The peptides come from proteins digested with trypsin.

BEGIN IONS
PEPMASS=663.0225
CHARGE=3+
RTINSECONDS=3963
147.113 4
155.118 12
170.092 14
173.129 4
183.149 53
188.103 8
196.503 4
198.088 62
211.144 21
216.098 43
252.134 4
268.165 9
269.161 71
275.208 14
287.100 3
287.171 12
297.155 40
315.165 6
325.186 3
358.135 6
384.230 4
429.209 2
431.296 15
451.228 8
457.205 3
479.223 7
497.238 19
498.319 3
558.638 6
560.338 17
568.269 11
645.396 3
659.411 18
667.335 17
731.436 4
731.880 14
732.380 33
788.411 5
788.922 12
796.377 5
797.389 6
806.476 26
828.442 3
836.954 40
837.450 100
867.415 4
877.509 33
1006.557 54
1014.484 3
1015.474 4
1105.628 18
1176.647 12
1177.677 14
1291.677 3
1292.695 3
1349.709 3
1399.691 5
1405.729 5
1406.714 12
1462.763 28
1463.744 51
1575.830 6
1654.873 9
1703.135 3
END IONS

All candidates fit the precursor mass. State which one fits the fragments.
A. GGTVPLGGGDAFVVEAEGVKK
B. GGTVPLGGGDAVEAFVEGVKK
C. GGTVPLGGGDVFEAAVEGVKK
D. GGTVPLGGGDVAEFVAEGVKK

Final answer: B, GGTVPLGGGDAVEAFVEGVKK.

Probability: 0.99
Fragment matches: 147.11 -> y1, 183.15 -> internal PL-CO, 188.10 -> a3, 198.09 -> b3-H2O, 211.14 -> internal PL, 216.10 -> b3, 268.17 -> internal PLG, 275.21 -> y2, 287.10 -> internal GGGD, 287.17 -> a4, 297.16 -> b4-H2O, 315.17 -> b4, 325.19 -> internal PLGG, 431.30 -> y4, 497.24 -> internal PLGGGD, 560.34 -> y5, 659.41 -> y6, 731.88 -> y15++, 788.41 -> y16++, 806.48 -> y7, 828.44 -> y17-NH3++, 836.95 -> y17++, 877.51 -> y8, 1006.56 -> y9, 1105.63 -> y10, 1176.65 -> y11, 1291.68 -> y12, 1405.73 -> y14, 1462.76 -> y15, 1575.83 -> y16, 1654.87 -> y17-H2O